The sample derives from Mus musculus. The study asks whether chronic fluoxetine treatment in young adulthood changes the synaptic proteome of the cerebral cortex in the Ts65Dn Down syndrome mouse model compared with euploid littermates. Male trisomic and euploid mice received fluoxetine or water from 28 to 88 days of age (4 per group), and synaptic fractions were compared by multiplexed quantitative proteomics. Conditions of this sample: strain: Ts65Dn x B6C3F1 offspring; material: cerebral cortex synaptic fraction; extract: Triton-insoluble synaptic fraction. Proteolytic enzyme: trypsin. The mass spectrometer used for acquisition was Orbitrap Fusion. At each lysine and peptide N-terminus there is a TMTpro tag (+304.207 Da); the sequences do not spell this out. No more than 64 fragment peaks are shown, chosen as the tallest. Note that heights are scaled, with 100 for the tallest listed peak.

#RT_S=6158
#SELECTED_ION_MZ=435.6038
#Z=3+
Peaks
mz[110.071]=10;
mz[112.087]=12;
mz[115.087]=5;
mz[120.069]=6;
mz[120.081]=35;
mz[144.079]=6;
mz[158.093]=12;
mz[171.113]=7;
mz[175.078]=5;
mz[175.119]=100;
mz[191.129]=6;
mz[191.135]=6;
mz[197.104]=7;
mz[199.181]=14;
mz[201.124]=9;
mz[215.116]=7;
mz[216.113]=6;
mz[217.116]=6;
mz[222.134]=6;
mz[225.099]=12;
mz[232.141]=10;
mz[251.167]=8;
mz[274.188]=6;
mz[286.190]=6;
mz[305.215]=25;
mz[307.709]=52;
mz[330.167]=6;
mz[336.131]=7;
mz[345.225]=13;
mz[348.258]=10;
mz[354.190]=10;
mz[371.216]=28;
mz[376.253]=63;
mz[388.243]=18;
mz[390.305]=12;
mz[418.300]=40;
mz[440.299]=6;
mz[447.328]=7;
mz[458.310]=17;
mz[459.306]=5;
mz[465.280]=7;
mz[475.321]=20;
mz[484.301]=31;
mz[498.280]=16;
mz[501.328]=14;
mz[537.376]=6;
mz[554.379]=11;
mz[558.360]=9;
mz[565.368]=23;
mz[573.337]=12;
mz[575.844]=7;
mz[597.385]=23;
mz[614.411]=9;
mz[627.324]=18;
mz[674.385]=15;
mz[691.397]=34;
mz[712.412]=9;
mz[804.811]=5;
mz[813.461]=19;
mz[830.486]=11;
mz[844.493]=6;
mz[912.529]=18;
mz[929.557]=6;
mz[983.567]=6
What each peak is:
ion	m/z
Imm-R-NH3	112.087
y1-NH3	158.093
int LG	171.113
y1	175.119
int VT	201.124
y4^2	251.167
intact tag	305.215
y5^2	307.709
int TDL	330.167
a1	348.258
y3-NH3	371.216
b1	376.253
y3	388.243
int LLGR	440.299
a2	447.328
y8^2	465.280
b2	475.321
y4-NH3	484.301
y4	501.328
b3-H2O	558.360
y5-NH3	597.385
y5	614.411
b4	691.397
y6-NH3	712.412
y7-NH3	813.461
y7	830.486
y8-NH3	912.529
y8	929.557
Plausible peptides:
1) AVTDLLGRR (confidence 0.99)
Modifications: only the fixed ones
Theoretical neutral mass: 1303.7897 Da
Intensity explained: 60%
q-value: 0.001
Source protein: Actin nucleation-promoting factor WASL (Wasl, Q91YD9)
Residues: 130-138
Protein's organism: Mus musculus
Observed mass: 1303.790 Da